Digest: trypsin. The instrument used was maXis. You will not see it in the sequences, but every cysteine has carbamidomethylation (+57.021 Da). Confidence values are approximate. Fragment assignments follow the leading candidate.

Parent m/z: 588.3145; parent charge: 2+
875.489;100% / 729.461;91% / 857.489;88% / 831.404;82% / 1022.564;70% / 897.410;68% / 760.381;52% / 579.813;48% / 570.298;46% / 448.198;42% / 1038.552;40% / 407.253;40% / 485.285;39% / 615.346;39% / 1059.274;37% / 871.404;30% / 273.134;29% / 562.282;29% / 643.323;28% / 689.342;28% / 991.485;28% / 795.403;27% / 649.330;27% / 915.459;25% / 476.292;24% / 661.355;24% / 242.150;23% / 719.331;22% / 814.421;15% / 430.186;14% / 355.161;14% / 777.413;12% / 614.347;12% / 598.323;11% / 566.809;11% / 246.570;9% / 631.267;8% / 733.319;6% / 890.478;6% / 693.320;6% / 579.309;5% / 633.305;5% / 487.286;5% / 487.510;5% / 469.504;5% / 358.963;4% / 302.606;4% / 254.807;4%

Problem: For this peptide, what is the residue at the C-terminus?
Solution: Residue: lysine (K).

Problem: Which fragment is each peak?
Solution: 487.286: y5, 615.346: y6 +Q, 875.489: y8 +FL, 1038.552: y9 +Y, 448.198: b3 +HYF, 689.342: b5 +LQ, 760.381: b6 +A, 831.404: b7 +A, 598.323: y6-NH3, 857.489: y8-H2O, 430.186: b3-H2O, 273.134: a2, 579.309: precursor-H2O++

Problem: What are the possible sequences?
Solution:
  HYFLQAATPK [0.99]